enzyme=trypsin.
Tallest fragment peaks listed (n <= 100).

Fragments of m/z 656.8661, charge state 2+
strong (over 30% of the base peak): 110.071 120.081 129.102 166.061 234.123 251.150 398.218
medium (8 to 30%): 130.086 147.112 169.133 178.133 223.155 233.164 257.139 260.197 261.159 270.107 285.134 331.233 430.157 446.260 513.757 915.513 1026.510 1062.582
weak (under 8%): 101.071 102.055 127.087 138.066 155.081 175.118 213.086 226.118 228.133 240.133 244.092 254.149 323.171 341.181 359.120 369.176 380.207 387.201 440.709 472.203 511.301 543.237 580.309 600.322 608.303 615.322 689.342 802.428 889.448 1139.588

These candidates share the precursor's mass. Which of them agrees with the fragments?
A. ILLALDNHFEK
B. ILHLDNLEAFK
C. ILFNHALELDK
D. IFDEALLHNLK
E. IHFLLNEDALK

IHFLLNEDALK, option E.

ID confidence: 99%
Marked peaks: 102.055 (immonium E) | 110.071 (immonium H) | 120.081 (immonium F) | 129.102 (y1-H2O) | 130.086 (y1-NH3) | 147.112 (y1) | 223.155 (a2) | 228.133 (internal LN) | 233.164 (internal FL-CO) | 244.092 (internal NE) | 251.150 (b2) | 257.139 (internal HF-CO) | 260.197 (y2) | 261.159 (internal FL) | 285.134 (internal HF) | 331.233 (y3) | 359.120 (internal NED) | 380.207 (b3-H2O) | 398.218 (b3) | 430.157 (internal NEDA) | 446.260 (y4) | 472.203 (internal LNED) | 511.301 (b4) | 600.322 (y10++) | 689.342 (y6) | 802.428 (y7) | 915.513 (y8) | 1062.582 (y9)